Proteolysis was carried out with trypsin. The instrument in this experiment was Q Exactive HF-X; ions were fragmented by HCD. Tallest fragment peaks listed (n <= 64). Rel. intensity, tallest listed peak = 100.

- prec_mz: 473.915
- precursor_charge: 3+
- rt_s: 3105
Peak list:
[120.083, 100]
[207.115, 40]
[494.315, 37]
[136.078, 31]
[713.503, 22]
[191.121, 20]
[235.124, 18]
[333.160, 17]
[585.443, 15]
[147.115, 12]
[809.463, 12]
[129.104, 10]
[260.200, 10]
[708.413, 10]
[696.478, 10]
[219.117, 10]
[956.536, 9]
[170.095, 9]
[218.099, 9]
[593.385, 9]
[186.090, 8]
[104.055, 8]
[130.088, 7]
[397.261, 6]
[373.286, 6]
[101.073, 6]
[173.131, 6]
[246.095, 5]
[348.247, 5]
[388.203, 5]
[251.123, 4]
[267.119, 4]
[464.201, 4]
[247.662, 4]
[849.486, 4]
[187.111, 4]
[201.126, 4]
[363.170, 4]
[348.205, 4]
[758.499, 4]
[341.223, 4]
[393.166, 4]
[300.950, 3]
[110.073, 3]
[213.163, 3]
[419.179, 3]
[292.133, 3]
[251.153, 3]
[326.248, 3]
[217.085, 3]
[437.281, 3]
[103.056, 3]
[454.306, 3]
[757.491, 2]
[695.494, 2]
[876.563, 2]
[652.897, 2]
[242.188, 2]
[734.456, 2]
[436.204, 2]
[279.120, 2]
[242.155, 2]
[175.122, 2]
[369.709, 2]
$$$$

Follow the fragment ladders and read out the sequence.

For the precursor at m/z 473.915 in charge state 3+, the neutral mass is 1418.723 Da.

The y series goes from the C-terminus, and its starting value is water plus a proton (19.018):
y1 147.115: +128.097 = K
y2 260.200: +113.085 = L/I
y3 397.261: +137.061 = H
y4 494.315: +97.054 = P
y5 593.385: +99.070 = V
y6 708.413: +115.028 = D
y7 809.463: +101.050 = T
y8 956.536: +147.073 = F
Last y ion to whole peptide (MH+): 463.19 = an unresolved gap

b ions, from the N-terminus, starting at a proton (1.007):
b2 219.117: +218.110 = a gap, perhaps A + F
b3 333.160: +114.043 = N
b4 464.201: +131.041 = M

The steps fix [218.110]NMFTDVPHLK, where a mass stands for residues that they leave open. I and L are not distinguished.

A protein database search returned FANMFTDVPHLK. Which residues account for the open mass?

218.110 Da is FA, whose residues add up to 218.106.
Its calculated mass is 1418.702 Da, and the precursor gives 1418.723.

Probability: 99%
Identified fragments:
* 104.055 = imm(M)
* 110.073 = imm(H)
* 120.083 = imm(F)
* 129.104 = y1-H2O+
* 130.088 = y1-NH3+
* 147.115 = y1+
* 186.090 = int(AN)
* 191.121 = a2+
* 217.085 = int(TD)
* 218.099 = int(NM-CO)
* 219.117 = b2+
* 235.124 = int(PH)
* 242.188 = y2-H2O+
* 246.095 = int(NM)
* 247.662 = y4++
* 251.123 = int(MF-CO)
* 251.153 = int(HL)
* 260.200 = y2+
* 279.120 = int(MF)
* 333.160 = b3+
* 348.205 = int(PHL)
* 393.166 = int(NMF)
* 397.261 = y3+
* 436.204 = a4+
* 464.201 = b4+
* 494.315 = y4+
* 593.385 = y5+
* 708.413 = y6+
* 809.463 = y7+
* 956.536 = y8+
Probable second peptide in the scan: AYQLVLLK, 2+, precursor 474.31. Ions: b3+ 363.170, y3+ 373.286, y5+ 585.443, y6+ 713.503, y7+ 876.563